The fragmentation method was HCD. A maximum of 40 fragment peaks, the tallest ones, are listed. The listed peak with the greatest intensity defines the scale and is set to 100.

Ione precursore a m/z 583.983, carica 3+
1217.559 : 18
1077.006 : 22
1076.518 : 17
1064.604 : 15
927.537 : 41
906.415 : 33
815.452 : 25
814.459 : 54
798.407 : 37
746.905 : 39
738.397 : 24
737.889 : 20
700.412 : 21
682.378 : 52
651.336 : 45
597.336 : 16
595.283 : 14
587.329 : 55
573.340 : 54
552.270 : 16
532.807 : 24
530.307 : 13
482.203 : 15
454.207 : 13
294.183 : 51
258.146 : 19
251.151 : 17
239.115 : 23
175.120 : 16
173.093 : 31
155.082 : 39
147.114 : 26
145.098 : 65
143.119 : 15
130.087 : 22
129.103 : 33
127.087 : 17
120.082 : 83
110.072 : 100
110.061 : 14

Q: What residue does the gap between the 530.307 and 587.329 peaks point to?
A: A gap of 57.022 fits glycine (G), residue mass 57.021.

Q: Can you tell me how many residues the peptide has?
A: Peptide length = 17 residues.

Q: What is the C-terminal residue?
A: Arginine (R)

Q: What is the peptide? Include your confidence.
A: SGLEGLEHLNLGGNAIR
Match probability: 99%

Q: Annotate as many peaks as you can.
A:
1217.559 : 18 unassigned
1077.006 : 22 unassigned
1076.518 : 17 unassigned
1064.604 : 15 y10
927.537 : 41 y9
906.415 : 33 unassigned
815.452 : 25 unassigned
814.459 : 54 y8
798.407 : 37 unassigned
746.905 : 39 y14^2
738.397 : 24 y14-NH3^2
737.889 : 20 y14-H2O^2
700.412 : 21 y7
682.378 : 52 y13^2
651.336 : 45 unassigned
597.336 : 16 unassigned
595.283 : 14 unassigned
587.329 : 55 y6
573.340 : 54 unassigned
552.270 : 16 unassigned
532.807 : 24 y10^2
530.307 : 13 y5
482.203 : 15 unassigned
454.207 : 13 unassigned
294.183 : 51 unassigned
258.146 : 19 b3
251.151 : 17 unassigned
239.115 : 23 unassigned
175.120 : 16 y1
173.093 : 31 unassigned
155.082 : 39 unassigned
147.114 : 26 unassigned
145.098 : 65 unassigned
143.119 : 15 unassigned
130.087 : 22 unassigned
129.103 : 33 unassigned
127.087 : 17 unassigned
120.082 : 83 unassigned
110.072 : 100 immonium H
110.061 : 14 unassigned